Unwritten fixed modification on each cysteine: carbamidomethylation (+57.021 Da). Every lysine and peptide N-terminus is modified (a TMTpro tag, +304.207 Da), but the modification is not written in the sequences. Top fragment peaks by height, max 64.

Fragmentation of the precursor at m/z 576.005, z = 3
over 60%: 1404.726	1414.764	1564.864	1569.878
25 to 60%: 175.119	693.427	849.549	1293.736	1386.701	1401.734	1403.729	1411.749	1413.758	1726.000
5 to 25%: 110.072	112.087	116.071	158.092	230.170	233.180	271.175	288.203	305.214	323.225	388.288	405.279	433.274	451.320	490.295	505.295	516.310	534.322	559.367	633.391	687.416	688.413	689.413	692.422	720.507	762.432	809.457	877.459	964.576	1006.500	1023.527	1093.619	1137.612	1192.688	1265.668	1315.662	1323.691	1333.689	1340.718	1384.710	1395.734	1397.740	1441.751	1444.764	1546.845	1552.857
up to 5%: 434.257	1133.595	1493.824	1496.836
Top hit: QTVEDEKLR
Conf.: 99%
Modifications: only the fixed ones
Calculated mass: 1724.9918 Da
Share of listed intensity explained: 32%
Bonds covered: 8 of 8
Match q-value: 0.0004
Order not fixed by the main ion series: none
Assignments: {"175.12": "y1", "849.55": "y4", "1726.00": "parent", "1293.74": "y8", "433.27": "b1", "534.32": "b2", "305.21": "whole tag", "877.46": "b5", "964.58": "y5", "1093.62": "y6", "1192.69": "y7", "633.39": "b3", "720.51": "y3", "158.09": "y1-NH3", "288.20": "y2", "405.28": "a1", "271.18": "y2-NH3", "1006.50": "b6", "762.43": "b4", "112.09": "imm. R-NH3", "516.31": "b2-H2O"}

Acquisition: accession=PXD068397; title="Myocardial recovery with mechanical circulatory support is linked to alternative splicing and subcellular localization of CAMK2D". Biological source: Homo sapiens. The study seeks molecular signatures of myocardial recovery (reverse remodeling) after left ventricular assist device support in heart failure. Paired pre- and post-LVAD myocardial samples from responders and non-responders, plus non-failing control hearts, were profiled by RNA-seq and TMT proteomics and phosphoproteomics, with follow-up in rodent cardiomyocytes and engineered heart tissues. Heart tissue reduced/alkylated (TCEP, chloroacetamide), SP3 Lys-C/trypsin digestion, TiO2 then Fe-NTA phosphopeptide enrichment, TMTpro labelling, high-pH reversed-phase fractionation into 12 fractions, nanoLC C18 on Q Exactive HF-X, DDA top15 HCD. Cleaved with trypsin. Spectra were acquired on Q Exactive HF-X. Peaks come from MaxQuant's processed lists, in which most multiply charged fragments are given as 1+.